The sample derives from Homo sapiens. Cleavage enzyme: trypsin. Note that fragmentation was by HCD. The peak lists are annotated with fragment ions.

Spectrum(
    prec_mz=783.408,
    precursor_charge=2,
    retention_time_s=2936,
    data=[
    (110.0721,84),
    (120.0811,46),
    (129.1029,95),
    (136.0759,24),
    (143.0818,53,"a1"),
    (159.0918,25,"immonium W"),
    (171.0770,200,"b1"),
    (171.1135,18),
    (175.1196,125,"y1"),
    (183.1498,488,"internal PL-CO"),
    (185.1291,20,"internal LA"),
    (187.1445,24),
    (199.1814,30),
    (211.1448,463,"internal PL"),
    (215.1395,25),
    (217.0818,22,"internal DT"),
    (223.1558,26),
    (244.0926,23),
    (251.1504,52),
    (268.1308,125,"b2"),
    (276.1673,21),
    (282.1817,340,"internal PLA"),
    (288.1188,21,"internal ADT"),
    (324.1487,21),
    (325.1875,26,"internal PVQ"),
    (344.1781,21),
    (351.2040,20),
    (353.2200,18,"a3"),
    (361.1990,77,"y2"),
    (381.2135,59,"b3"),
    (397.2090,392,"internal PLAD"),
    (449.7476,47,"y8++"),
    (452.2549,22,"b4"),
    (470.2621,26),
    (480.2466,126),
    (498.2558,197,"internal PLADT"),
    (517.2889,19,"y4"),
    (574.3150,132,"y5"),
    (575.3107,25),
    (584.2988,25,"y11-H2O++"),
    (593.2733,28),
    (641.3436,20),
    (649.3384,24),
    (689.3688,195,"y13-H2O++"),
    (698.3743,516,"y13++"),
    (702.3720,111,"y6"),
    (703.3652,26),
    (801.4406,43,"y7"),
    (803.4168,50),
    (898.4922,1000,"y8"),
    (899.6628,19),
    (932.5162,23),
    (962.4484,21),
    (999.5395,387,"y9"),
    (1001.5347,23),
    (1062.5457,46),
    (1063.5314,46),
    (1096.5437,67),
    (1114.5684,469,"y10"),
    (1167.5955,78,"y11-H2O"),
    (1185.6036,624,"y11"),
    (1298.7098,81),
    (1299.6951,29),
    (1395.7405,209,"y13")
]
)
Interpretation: [+42.0106]-QPLADTPVQGGVWR, very high, 99%
Modifications: acetylation on the N-terminus
Intensity explained: 84%
From protein: Diphthine methyltransferase (DPH7, Q9BTV6)
Neutral mass: 1564.801 Da
Order not fixed by the main ion series: G11-V12